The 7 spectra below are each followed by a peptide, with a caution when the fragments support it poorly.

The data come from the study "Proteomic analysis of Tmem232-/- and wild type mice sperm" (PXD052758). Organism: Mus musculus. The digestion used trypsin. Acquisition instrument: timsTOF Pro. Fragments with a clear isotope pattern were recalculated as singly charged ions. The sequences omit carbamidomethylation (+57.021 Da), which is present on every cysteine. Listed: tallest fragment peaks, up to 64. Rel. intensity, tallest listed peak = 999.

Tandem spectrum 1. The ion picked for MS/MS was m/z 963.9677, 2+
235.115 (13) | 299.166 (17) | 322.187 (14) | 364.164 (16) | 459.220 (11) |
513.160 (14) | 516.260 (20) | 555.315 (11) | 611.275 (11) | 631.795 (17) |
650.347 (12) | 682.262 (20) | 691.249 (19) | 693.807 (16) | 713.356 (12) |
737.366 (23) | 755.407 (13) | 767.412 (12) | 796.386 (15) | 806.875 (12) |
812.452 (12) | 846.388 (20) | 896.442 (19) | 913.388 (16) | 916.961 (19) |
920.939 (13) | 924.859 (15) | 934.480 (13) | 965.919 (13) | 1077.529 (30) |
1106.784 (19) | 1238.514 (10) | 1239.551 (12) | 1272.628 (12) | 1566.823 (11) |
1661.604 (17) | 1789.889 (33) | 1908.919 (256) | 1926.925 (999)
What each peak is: 1789.889 (y16+), 235.115 (b2+ +HP), 364.164 (b3+ +E), 1077.529 (b10+), 516.260 (b5-H2O+), 1926.925 (parent+)
Interpretation: HPEGIVSEVEMLSSQER [strong]
Modifications: none; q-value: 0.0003; Residues the ladder does not order: G4-E10, M11-R17

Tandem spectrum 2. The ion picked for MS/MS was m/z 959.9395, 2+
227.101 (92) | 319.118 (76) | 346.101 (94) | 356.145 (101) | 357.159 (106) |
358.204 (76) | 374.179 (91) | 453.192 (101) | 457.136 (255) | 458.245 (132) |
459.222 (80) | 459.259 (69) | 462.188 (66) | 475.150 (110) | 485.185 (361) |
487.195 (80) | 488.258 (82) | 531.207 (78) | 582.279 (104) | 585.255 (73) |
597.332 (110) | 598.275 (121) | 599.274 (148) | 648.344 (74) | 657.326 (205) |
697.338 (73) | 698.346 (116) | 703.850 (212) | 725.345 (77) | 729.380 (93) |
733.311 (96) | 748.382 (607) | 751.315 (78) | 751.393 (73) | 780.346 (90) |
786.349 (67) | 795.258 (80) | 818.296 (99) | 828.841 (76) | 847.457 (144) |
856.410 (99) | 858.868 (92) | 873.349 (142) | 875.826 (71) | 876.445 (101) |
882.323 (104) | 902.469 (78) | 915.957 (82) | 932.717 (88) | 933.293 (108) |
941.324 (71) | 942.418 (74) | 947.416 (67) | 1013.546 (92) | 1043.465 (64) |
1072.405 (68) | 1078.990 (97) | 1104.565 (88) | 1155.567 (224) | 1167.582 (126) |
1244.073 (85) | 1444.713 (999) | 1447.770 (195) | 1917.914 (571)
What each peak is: 358.204 (y3+ +PNK), 459.259 (y4+ +T), 748.382 (y7+ +TST), 847.457 (y8+ +V), 1444.713 (y13+), 346.101 (b3+ +[Gln->pyro-Glu]-QM[Oxidation]S), 475.150 (b4+ +E), 1072.405 (b9+), 457.136 (b4-H2O+), 941.324 (b8-H2O+), 356.145 (EPE internal), 485.185 (EPEE internal), 598.275 (PEEEL internal), 697.338 (PEEELV internal)
Interpretation: [Gln->pyro-Glu]-QM[Oxidation]SEPEEELVTSTTPNK [strong]
Modifications: cyclisation to pyroglutamate on the N-terminus and oxidation on M2; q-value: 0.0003; Residues the ladder does not order: Q1-S3, P5-L9, T11-T13, P15-K17

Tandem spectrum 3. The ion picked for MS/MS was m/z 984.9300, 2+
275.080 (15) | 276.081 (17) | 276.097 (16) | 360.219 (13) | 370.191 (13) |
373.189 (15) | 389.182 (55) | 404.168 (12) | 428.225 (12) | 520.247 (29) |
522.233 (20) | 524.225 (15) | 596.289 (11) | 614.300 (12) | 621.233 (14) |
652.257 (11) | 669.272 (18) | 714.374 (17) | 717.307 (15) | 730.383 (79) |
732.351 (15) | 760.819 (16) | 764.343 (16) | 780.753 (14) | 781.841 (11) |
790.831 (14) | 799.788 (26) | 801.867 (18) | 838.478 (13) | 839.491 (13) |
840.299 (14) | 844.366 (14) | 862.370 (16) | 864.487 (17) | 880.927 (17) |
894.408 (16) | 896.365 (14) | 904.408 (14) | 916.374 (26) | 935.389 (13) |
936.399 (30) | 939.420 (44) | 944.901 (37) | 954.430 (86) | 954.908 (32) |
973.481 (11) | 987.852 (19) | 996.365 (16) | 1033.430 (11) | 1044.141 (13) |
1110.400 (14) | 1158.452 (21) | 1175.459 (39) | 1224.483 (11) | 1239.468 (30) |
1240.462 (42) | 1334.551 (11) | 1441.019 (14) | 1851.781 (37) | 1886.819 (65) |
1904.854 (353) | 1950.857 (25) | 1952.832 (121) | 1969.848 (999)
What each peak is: 360.219 (y3+ +NKV), 520.247 (y4+ +C), 730.383 (y6+ +PL), 973.481 (y8+ +NE), 790.831 (y12++), 276.097 (b2+ +M[Oxidation]Q), 389.182 (b3+ +I), 840.299 (b6+ +MCC), 996.365 (b7+ +R), 1110.400 (b8+ +N), 1239.468 (b9+ +E), 1851.781 (b14+), 781.841 (y12-H2O++), 1175.459 (b9-CH4SO+), 1240.462 (b9+ isotope)
Interpretation: M[Oxidation]QIMCCRNEPLCNKV [strong]
Modifications: oxidation on M1; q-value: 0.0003; Residues the ladder does not order: M1-Q2, M4-C6, P10-L11, N13-K14

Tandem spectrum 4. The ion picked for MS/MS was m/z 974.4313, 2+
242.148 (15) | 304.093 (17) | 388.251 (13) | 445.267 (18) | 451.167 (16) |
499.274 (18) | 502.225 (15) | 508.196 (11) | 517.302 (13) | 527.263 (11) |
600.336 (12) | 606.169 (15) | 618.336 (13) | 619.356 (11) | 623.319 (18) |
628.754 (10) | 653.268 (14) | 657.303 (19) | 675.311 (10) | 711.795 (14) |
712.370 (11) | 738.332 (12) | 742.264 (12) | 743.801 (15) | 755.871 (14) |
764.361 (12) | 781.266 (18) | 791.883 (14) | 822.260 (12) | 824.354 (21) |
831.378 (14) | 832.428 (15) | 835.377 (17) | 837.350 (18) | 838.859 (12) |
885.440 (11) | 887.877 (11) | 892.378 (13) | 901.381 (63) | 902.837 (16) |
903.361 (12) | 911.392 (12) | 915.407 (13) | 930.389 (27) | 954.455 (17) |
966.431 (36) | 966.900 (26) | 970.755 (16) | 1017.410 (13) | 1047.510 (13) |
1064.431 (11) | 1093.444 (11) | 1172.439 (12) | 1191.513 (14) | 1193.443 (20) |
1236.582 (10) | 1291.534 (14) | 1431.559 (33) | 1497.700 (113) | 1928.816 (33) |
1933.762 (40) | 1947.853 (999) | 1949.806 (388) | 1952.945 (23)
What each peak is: 388.251 (y3+ +LQK), 517.302 (y4+ +E), 618.336 (y5+ +T), 1047.510 (y8+ +YEH), 657.303 (y10++ +HE), 1497.700 (y12+ +PS), 835.377 (y14++ +GD), 451.167 (b4+), 1064.431 (b9+), 1193.443 (b10+ +E), 1431.559 (b12+ +HT), 837.350 (b14++ +EL), 901.381 (b15++ +Q), 600.336 (y5-H2O+), 892.378 (b15-H2O++), 1947.853 (parent+)
Interpretation: FMGDPSHEYEHTELQK [very strong]
Modifications: none; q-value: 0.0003; Residues the ladder does not order: F1-M2, G3-D4, P5-S6, H7-E8

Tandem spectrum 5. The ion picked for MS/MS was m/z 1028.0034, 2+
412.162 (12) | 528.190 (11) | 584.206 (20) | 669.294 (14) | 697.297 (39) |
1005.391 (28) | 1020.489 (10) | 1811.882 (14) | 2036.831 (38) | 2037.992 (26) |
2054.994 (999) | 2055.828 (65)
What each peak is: 412.162 (b3+ +[Gln->pyro-Glu]-QYH), 584.206 (b5+ +DG), 697.297 (b6+ +L), 2054.994 (parent+)
Interpretation: [Gln->pyro-Glu]-QYHDGLPHFVVTSISDTR [weak]

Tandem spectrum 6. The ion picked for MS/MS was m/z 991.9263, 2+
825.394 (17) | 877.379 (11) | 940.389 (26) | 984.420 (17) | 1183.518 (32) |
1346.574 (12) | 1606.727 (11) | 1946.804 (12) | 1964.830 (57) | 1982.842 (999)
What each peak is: 940.389 (y8+), 1183.518 (y10+ +DK), 1346.574 (y11+ +Y), 1982.842 (parent+)
Interpretation: ETFQMYDKDESGYVDR [weak]

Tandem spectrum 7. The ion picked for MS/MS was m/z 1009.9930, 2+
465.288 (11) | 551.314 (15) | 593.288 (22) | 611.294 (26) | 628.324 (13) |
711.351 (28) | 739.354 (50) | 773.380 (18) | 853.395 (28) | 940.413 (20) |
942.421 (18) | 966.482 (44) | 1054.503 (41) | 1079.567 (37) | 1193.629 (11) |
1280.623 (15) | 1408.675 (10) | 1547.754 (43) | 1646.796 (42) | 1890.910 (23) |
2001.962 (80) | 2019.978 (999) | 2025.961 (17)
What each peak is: 551.314 (y5+), 711.351 (y6+ +C), 940.413 (y8+ +ND), 1280.623 (y11+ +NII), 1408.675 (y12+ +Q), 773.380 (y13++ +H), 1646.796 (y14+ +T), 1890.910 (y16+ +MI), 611.294 (b6+), 739.354 (b7+ +Q), 853.395 (b8+ +N), 966.482 (b9+ +I), 1079.567 (b10+ +I), 1193.629 (b11+ +N), 593.288 (b6-H2O+)
Interpretation: GAMITHQNIINDCSGFIK [very strong]
Modifications: only the fixed ones; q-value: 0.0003; Residues the ladder does not order: G1-A2, M3-I4, S14-K18